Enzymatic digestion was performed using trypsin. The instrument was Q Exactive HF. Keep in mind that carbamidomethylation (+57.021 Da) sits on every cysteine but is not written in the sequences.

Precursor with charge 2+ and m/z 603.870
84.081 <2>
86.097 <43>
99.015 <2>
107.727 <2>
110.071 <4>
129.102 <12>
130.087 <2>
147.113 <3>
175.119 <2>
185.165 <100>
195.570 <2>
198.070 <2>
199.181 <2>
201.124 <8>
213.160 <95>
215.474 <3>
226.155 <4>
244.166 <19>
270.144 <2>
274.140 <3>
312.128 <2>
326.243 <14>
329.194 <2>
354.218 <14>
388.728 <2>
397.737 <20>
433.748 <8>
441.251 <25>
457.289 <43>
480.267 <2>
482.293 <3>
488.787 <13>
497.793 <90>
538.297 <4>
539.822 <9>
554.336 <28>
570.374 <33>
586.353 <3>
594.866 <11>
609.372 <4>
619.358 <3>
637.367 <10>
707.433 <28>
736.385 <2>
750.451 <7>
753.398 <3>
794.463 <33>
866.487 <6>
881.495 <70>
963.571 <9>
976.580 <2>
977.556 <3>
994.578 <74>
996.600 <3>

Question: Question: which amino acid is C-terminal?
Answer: K, that is, lysine.

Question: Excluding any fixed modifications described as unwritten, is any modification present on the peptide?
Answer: No, nothing to report.

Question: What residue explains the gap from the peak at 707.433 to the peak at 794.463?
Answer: Peak-to-peak difference 87.030; matches serine (S), residue mass 87.032.

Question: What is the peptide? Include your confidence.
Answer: VIVTSHLGRPK
ID confidence: high

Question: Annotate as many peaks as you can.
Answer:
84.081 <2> [imm. K-NH3]
86.097 <43> [imm. L/I]
99.015 <2> [n/a]
107.727 <2> [n/a]
110.071 <4> [imm. H]
129.102 <12> [y1-H2O]
130.087 <2> [y1-NH3]
147.113 <3> [y1]
175.119 <2> [n/a]
185.165 <100> [a2]
195.570 <2> [n/a]
198.070 <2> [n/a]
199.181 <2> [n/a]
201.124 <8> [int VT]
213.160 <95> [b2]
215.474 <3> [n/a]
226.155 <4> [y2-H2O]
244.166 <19> [y2]
270.144 <2> [n/a]
274.140 <3> [n/a]
312.128 <2> [n/a]
326.243 <14> [n/a]
329.194 <2> [n/a]
354.218 <14> [y6^2]
388.728 <2> [y7-H2O^2]
397.737 <20> [y7^2]
433.748 <8> [n/a]
441.251 <25> [n/a]
457.289 <43> [y4]
480.267 <2> [n/a]
482.293 <3> [b9^2]
488.787 <13> [y9-H2O^2]
497.793 <90> [y9^2]
538.297 <4> [n/a]
539.822 <9> [n/a]
554.336 <28> [y10^2]
570.374 <33> [y5]
586.353 <3> [n/a]
594.866 <11> [precursor-H2O^2]
609.372 <4> [a6]
619.358 <3> [b6-H2O]
637.367 <10> [b6]
707.433 <28> [y6]
736.385 <2> [n/a]
750.451 <7> [b7]
753.398 <3> [n/a]
794.463 <33> [y7]
866.487 <6> [n/a]
881.495 <70> [n/a]
963.571 <9> [b9]
976.580 <2> [n/a]
977.556 <3> [y9-NH3]
994.578 <74> [y9]
996.600 <3> [n/a]

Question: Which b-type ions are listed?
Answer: b2, b6, b7 and b9.

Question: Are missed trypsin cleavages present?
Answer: No site was missed.

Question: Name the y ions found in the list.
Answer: y1, y2, y4, y5, y6, y7, y9 and y10.